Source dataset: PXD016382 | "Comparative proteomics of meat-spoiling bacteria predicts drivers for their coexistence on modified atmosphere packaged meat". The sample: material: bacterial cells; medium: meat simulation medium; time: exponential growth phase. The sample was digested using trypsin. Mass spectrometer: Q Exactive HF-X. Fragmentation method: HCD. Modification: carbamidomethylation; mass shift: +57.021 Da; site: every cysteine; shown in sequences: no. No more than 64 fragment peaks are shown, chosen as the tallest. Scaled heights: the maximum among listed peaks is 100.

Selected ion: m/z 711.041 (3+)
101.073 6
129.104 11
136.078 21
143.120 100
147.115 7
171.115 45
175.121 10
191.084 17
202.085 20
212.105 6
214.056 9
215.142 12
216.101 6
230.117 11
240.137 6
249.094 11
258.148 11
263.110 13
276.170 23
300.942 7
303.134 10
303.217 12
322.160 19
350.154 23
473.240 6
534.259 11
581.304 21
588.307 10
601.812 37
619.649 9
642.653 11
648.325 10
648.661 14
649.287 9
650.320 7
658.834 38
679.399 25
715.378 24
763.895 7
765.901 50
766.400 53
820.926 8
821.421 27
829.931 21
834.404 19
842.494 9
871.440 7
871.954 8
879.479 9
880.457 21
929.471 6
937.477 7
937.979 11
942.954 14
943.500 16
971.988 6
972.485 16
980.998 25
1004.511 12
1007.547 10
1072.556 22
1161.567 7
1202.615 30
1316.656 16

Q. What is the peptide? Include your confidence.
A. {"GISNTQTINPTGLGKDEETR": 0.90}

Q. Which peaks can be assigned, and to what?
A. 175.121 = y1, 276.170 = y2, 534.259 = y4, 649.287 = y5, 834.404 = y7, 1004.511 = y9, 1202.615 = y11, 601.812 = y11++, 1316.656 = y12, 658.834 = y12++, 715.378 = y13++, 765.901 = y14++, 829.931 = y15++, 880.457 = y16++, 937.477 = y17++, 980.998 = y18++, 171.115 = b2, 258.148 = b3, 473.240 = b5, 650.320 = y12-NH3++, 820.926 = y15-H2O++, 821.421 = y15-NH3++, 971.988 = y18-H2O++, 972.485 = y18-NH3++, 240.137 = b3-H2O, 143.120 = a2, 202.085 = internal-SN, 212.105 = internal-NP, 215.142 = internal-TI, 216.101 = internal-NT, 230.117 = internal-TQ, 303.134 = internal-SNT, 101.073 = immonium Q, 766.400 = y14++ isotope, 937.979 = y17++ isotope

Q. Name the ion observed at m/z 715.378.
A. The peak at m/z 715.378 comes from y13++, that is, the last 13 residues (INPTGLGKDEETR), charge 2+.